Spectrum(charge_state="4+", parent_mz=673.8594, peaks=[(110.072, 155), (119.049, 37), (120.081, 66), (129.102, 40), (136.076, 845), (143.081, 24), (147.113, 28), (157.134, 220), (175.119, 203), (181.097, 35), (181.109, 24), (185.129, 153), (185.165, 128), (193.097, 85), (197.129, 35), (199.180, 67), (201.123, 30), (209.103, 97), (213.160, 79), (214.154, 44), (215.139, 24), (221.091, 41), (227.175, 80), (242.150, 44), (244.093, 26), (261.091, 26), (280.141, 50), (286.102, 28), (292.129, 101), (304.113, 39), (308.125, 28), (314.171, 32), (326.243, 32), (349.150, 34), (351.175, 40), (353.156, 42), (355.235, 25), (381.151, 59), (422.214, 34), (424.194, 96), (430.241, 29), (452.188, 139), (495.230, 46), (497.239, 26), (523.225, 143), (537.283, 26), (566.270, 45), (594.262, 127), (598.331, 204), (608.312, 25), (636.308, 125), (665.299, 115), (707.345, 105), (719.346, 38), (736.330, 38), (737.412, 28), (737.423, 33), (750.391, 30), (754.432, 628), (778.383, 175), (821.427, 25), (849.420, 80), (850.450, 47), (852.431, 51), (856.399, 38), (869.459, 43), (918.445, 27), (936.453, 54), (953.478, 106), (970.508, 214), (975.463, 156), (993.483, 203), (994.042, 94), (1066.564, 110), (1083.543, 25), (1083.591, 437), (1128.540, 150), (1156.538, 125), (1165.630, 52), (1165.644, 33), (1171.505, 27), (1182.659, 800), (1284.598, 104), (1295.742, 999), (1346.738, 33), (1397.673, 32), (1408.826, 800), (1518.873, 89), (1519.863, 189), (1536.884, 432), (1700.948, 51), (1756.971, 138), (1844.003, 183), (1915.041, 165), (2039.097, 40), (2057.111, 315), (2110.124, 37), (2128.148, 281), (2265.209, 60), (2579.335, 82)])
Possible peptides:
#1 IAGDAHAAAASGYQLLVLTDRPAGPTR, very strong, 99%
Modified residues: none
Calculated monoisotopic mass: 2691.4093 Da
Mass error: -0.3 ppm
Intensity explained: 87%
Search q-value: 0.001
Ion assignments: 1295.742 y12+ | 136.076 imm(Y) | 1182.659 y11+ | 1408.826 y13+ | 754.432 y7+ | 1083.591 y10+ | 1536.884 y14+ | 2057.111 y20+ | 2128.148 y21+ | 157.134 a2+ | 970.508 y9+ | 598.331 y6+ | 175.119 y1+ | 993.483 b12+ | 1519.863 y14-NH3+ | 1844.003 y17+ | 778.383 b9+ | 1915.041 y18+ | 975.463 b12-H2O+ | 110.072 imm(H) | 185.129 b2+ | 1128.540 a13+ | 1756.971 y16+ | 185.165 internal LV-CO | 636.308 b7+ | 1156.538 b13+ | 1066.564 y10-NH3+ | 953.478 y9-NH3+ | 707.345 b8+ | 1284.598 b14+ | 292.129 internal YQ | 209.103 internal AH | 1518.873 y14-H2O+ | 193.097 internal GY-CO | 2579.335 y26+ | 227.175 internal LL | 849.420 b10+ | 213.160 internal LV | 199.180 internal LL-CO | 2265.209 y22+ | 381.151 internal GDAH | 936.453 b11+ | 1165.630 y11-NH3+ | 852.431 y8-NH3+ | 280.141 internal AHA | 214.154 a3+ | 242.150 b3+ | 869.459 y8+ | 221.091 internal GY | 2039.097 y20-H2O+ | 351.175 internal AHAA | 2110.124 y21-H2O+ | 197.129 internal LT-H2O | 349.150 internal GYQ | 326.243 internal LLV | 1397.673 b15+ | 750.391 a9+ | 430.241 y4+ | 308.125 internal SGY | 737.412 y7-NH3+ | 918.445 b11-H2O+ | 497.239 b12++ | 244.093 internal AGD | 355.235 internal QLL | 821.427 a10+ | 608.312 a7+ | 181.109 internal AH-CO | 143.081 internal AA | 215.139 internal LT

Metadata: The study covers Spodoptera frugiperda and Trichoplusia ni. Sample details: strain: Sf21; material: cells; extract: tryptic peptides, high pH reversed-phase prefractionated; method: MaxQuant Andromeda peak list, HCD FTMS. Proteolysis: trypsin. The software merged each recognised isotope cluster into one peak at charge 1.